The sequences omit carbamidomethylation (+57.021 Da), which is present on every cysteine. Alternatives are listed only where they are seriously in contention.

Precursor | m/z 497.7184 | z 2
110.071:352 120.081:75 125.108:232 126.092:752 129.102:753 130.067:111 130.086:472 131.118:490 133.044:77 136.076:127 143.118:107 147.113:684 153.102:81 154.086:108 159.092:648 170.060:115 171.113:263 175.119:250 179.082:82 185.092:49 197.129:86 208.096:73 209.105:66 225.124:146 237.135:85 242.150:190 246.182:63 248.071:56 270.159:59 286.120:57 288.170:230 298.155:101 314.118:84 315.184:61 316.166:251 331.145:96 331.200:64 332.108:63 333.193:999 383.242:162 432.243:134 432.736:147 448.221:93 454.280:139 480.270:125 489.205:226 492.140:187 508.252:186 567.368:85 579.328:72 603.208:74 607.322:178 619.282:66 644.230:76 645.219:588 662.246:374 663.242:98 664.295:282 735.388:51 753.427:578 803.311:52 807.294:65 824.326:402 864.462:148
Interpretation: [Acetyl]-KCSEDWK (prob. 90%)
Modified residues: acetylation on the N-terminus
Monoisotopic mass: 993.4226 Da
Precursor error: -0.3 ppm
Source protein: Laminin subunit alpha-3 (LAMA3, Q16787)
Location: 2759-2765
Protein's organism: Homo sapiens
Measured neutral mass: 993.422 Da
Stretches of unproven order: S3-E4
Peak annotations: y2 (333.193) | y1-H2O (129.102) | y1 (147.113) | W immonium (159.092) | b5-NH3 (645.219) | y1-NH3 (130.086) | y6 (824.326) | b5 (662.246) | y5 (664.295) | b1 (171.113) | y2-NH3 (316.166) | p-NH3^2 (489.205) | int(CSED) (492.140) | a1 (143.118) | b2 (331.145) | y3 (448.221) | b2-NH3 (314.118) | C(cam) immonium (133.044) | b5-H2O (644.230) | y6-NH3 (807.294) | int(SED) (332.108) | y2-H2O (315.184) | int(CS) (248.071)

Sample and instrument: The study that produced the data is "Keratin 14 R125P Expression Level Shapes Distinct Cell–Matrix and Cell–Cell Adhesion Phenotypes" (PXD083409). The sample was sourced from Homo sapiens. Sample details: material: integrin adhesion complexes from keratinocytes; time: 72 h culture; extract: DTBP-crosslinked integrin adhesion complex isolation, in-gel trypsin digestion. The peptides result from digestion with trypsin. Which instrument? Q Exactive HF.